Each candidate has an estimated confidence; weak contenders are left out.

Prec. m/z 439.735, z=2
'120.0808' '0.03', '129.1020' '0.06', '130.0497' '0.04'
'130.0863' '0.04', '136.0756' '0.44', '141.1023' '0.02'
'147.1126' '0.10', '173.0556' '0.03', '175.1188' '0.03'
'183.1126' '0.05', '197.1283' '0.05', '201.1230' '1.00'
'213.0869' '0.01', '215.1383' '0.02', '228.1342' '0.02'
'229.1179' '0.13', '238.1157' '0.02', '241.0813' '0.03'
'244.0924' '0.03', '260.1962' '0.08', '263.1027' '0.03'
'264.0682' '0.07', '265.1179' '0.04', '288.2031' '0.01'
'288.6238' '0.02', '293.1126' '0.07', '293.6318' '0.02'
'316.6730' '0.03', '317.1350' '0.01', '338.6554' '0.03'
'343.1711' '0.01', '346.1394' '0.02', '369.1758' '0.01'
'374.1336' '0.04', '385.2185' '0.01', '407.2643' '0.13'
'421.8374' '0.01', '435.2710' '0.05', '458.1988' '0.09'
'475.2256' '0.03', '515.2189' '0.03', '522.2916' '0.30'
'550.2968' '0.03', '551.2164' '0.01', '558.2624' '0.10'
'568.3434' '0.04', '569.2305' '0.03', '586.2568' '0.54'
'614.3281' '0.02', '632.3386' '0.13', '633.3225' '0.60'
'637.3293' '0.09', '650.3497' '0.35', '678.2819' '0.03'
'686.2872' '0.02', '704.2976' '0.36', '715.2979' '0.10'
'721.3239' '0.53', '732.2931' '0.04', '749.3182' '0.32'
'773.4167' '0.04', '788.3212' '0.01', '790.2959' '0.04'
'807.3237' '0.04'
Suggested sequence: EVQFLDK, outside chance
What each peak is:
ion	m/z
F immonium	120.0808
y1-H2O	129.1020
y1-NH3	130.0863
y1	147.1126
a2	201.1230
b2	229.1179
y5-H2O++	316.6730
y4	522.2916
y5-H2O	632.3386
y5-NH3	633.3225
y5	650.3497

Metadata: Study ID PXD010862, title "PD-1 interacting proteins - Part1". The sample originates from Mus musculus. Sample details: material: CD4+ effector T cells; extract: Strep-Tactin affinity purification of PD-1 complexes. Proteins were digested with trypsin. What were the spectra measured on? Orbitrap Fusion Lumos. Note that fragments of known charge are reported as if singly charged.